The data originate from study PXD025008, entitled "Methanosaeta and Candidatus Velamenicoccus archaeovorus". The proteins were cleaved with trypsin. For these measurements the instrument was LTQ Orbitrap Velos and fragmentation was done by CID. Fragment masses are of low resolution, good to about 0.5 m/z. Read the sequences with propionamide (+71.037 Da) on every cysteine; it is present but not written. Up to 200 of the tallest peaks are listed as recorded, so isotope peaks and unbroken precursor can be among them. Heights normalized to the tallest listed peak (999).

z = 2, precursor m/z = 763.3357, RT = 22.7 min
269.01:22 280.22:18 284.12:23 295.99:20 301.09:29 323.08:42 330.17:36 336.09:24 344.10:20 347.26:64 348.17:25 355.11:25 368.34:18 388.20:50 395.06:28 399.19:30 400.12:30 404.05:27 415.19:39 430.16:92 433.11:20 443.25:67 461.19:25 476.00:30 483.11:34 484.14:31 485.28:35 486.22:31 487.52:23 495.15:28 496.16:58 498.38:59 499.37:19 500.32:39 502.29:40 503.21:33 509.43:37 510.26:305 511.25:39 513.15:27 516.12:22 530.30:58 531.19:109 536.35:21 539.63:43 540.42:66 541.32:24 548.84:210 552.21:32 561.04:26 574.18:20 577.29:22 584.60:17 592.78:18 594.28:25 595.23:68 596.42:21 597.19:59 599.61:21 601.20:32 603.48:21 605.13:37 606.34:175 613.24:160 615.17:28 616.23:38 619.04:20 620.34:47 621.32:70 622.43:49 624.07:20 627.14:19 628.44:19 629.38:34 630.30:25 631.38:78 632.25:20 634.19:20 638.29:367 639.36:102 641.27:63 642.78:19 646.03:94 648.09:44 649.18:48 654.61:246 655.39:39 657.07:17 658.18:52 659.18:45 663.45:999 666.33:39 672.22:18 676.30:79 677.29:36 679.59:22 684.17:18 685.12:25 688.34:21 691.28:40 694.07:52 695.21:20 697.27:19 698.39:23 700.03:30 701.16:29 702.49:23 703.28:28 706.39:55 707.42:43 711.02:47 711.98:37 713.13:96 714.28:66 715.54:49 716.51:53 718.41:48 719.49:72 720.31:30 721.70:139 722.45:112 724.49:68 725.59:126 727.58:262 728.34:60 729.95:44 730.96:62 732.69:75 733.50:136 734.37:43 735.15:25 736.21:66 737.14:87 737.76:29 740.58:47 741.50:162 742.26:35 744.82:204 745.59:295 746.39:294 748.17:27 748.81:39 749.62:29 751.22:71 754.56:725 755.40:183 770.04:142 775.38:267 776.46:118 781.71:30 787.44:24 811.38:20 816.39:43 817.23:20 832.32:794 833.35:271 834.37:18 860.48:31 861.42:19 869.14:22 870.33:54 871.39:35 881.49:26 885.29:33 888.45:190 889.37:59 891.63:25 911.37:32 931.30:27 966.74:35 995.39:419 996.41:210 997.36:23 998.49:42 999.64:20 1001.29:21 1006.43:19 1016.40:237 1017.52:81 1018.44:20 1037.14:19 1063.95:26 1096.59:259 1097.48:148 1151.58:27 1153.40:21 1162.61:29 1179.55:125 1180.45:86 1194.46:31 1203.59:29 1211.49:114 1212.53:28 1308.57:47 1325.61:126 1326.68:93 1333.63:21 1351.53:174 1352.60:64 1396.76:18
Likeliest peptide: SINDTYGHQYGDR
Estimated confidence: high
Calculated mass: 1524.6593 Da | Backbone bonds with an ion: 10 of 12 | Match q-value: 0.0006 | Observed mass: 1524.657 Da
Peak assignments: [(663.45, "y11(2+)"), (832.32, "y7"), (754.56, "precursor-H2O(2+)"), (995.39, "y8"), (638.29, "y5"), (510.26, "y4"), (833.35, "y7 13C"), (775.38, "y6"), (1096.59, "y9"), (1016.40, "b9"), (548.84, "y9(2+)"), (996.41, "y8 13C"), (888.45, "b8"), (606.34, "y10(2+)"), (1351.53, "b12"), (1097.48, "y9 13C"), (1325.61, "y11"), (1179.55, "b10"), (776.46, "y6 13C"), (1211.49, "y10"), (531.19, "b5"), (639.36, "y5 13C"), (1326.68, "y11 13C"), (430.16, "b4"), (1180.45, "b10 13C"), (1017.52, "b9 13C"), (347.26, "y3"), (1352.60, "b12 13C"), (889.37, "b8 13C"), (870.33, "b8-H2O"), (1308.57, "y11-NH3"), (511.25, "y4 13C"), (330.17, "y3-NH3"), (1194.46, "y10-NH3"), (1212.53, "y10 13C")]